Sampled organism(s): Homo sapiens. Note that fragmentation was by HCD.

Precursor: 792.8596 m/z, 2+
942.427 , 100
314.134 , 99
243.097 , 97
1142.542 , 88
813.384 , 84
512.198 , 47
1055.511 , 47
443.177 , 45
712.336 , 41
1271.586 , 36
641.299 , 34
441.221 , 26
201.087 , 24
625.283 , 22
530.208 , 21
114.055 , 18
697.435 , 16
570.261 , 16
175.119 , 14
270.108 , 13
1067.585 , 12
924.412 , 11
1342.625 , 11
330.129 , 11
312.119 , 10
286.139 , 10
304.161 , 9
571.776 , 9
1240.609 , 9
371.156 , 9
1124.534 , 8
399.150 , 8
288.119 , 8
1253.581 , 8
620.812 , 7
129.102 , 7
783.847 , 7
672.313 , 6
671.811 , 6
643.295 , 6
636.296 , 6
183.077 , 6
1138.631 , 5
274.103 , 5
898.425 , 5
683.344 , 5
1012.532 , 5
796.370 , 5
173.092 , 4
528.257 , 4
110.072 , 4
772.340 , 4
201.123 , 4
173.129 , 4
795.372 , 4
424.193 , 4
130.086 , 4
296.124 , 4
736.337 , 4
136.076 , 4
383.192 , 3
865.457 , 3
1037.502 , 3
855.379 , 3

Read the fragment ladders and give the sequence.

A neutral mass of 1583.705 Da follows from the precursor at m/z 792.8596 with charge 2+.

y ladder from the C-terminus, baseline water + proton = 19.018:
y1 175.119: +156.101 = R
y2 304.161: +129.042 = E
y3 441.221: +137.060 = H
y4 570.261: +129.040 = E
y5 641.299: +71.038 = A
y6 712.336: +71.037 = A
y7 813.384: +101.048 = T
y8 942.427: +129.043 = E
y9 1055.511: +113.084 = L/I
y10 1142.542: +87.031 = S
y11 1271.586: +129.044 = E
y12 1342.625: +71.039 = A
MH+ - last y ion: 242.09 = a gap that fits N + Q (order open)

Reading the b ions from the N-terminus, with a proton (1.007) as the start:
b1 114.055: +113.048 = A with the terminal +42.01
b2 243.097: +129.042 = E
b3 314.134: +71.037 = A
b4 443.177: +129.043 = E
b5 530.208: +87.031 = S
b6 643.295: +113.087 = L/I
b7 772.340: +129.045 = E

So the match is [Acetyl]-AEAESLETAAEHER, and its mass works out to 1583.706 Da. The steps do not tell L from I, so the letters chosen there are not shown by the ladders.

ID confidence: 0.99
Ion assignments: 942.427 y8, 314.134 b3, 243.097 b2, 1142.542 y10, 813.384 y7, 512.198 b5-H2O, 1055.511 y9, 443.177 b4, 712.336 y6, 1271.586 y11, 641.299 y5, 441.221 y3, 201.087 int. EA, 625.283 b6-H2O, 530.208 b5, 114.055 b1, 570.261 y4, 175.119 y1, 270.108 int. AES-H2O, 924.412 y8-H2O, 1342.625 y12, 330.129 int. EAE, 312.119 int. EAE-H2O, 286.139 a3, 304.161 y2, 571.776 y10++, 1124.534 y10-H2O, 288.119 int. AES, 1253.581 y11-H2O, 783.847 precursor-H2O++, 672.313 y12++ M+1, 671.811 y12++, 643.295 b6, 636.296 y11++, 183.077 int. EA-H2O, 173.092 int. TA, 528.257 y9++, 110.072 immonium H, 772.340 b7, 201.123 int. SL, 173.129 int. SL-CO, 795.372 y7-H2O, 424.193 y3-NH3, 296.124 b3-H2O, 736.337 y13++, 1037.502 y9-H2O, 855.379 b8-H2O